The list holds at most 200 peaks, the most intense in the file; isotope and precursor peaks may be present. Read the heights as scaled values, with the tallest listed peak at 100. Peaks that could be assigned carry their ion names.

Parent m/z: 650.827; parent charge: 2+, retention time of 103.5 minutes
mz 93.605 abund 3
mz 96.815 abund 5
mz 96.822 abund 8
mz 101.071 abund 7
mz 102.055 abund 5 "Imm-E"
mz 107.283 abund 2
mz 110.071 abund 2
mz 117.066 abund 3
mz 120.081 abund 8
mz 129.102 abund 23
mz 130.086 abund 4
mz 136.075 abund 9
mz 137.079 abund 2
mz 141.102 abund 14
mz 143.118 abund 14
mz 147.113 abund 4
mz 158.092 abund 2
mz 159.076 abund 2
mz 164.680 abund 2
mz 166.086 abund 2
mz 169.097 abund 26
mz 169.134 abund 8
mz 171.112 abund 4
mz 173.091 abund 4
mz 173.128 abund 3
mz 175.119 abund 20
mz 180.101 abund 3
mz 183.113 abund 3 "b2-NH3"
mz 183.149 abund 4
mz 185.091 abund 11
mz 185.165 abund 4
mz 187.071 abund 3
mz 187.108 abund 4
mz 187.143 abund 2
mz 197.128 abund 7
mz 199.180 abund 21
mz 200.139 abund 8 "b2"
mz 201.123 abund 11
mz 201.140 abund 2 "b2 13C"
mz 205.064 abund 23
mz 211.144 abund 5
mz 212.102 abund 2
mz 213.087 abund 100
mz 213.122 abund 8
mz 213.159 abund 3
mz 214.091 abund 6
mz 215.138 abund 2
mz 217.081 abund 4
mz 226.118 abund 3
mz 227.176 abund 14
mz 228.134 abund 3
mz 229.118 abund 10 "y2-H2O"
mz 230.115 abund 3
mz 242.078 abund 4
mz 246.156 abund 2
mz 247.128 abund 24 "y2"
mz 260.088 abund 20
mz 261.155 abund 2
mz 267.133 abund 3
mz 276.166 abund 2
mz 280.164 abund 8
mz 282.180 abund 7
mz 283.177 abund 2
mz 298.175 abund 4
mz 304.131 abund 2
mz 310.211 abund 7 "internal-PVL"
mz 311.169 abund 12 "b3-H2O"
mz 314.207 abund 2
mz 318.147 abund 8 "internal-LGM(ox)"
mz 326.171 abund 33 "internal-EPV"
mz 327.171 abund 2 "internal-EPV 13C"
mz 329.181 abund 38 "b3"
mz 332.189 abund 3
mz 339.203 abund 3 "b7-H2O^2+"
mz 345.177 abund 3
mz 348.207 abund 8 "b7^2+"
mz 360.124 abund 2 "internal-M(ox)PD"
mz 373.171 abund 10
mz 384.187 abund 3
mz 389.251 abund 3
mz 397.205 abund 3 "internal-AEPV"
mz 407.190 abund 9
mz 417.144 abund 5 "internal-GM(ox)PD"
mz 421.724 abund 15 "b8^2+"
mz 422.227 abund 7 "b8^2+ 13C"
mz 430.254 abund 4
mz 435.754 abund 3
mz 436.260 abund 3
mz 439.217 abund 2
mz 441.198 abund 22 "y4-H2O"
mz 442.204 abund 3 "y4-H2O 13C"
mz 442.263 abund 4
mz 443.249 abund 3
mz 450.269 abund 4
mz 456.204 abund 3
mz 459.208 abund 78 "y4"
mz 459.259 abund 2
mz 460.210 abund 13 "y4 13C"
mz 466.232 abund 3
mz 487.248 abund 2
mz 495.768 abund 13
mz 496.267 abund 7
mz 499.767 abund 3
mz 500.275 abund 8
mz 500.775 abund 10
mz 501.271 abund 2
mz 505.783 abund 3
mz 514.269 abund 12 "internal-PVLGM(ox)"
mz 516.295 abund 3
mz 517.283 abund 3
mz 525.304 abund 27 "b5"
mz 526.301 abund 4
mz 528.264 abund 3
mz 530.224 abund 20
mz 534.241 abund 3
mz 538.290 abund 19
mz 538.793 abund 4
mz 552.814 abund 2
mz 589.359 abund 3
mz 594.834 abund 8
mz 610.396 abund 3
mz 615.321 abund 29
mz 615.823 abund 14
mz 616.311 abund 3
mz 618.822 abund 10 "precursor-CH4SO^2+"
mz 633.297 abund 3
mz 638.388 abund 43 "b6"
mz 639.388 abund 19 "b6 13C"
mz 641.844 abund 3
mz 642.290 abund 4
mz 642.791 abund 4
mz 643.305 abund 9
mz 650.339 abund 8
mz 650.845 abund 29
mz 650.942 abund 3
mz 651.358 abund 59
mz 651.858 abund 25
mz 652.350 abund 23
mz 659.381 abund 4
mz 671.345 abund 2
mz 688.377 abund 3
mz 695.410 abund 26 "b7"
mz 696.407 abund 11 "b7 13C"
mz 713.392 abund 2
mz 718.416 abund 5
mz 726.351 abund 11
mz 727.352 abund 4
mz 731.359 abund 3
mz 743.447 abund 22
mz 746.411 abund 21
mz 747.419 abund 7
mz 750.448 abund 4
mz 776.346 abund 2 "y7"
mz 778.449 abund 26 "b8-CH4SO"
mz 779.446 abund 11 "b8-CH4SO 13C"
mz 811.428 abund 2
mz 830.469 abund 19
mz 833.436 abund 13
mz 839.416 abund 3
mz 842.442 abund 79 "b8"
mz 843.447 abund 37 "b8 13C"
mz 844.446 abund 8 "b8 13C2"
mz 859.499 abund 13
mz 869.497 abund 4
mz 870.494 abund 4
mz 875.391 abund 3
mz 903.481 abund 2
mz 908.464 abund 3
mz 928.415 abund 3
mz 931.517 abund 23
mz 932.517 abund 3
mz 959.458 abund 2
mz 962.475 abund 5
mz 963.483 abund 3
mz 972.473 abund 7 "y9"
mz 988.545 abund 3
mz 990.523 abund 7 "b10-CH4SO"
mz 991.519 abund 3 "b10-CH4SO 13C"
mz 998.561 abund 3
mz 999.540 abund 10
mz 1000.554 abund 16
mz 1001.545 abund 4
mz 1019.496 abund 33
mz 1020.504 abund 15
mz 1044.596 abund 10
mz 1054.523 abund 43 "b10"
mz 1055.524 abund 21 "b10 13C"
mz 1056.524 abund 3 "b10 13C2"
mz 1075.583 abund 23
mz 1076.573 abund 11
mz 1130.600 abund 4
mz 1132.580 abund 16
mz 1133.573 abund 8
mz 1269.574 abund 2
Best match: KAEPVLGM(ox)PDLD (prob. 99%)
Formula: C56H93N13O20S
Bond coverage: 7 of 11
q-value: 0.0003
Measured neutral mass: 1299.639 Da
Residues whose order the peaks leave open: K1-A2, P4-V5, P9-D10, L11-D12

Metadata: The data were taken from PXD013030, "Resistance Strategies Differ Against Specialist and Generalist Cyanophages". Conditions of this sample: organism: Synechococcus; treatment: cyanophage infection. The enzyme used for digestion was trypsin. The instrument was Q Exactive, and the fragmentation method was HCD.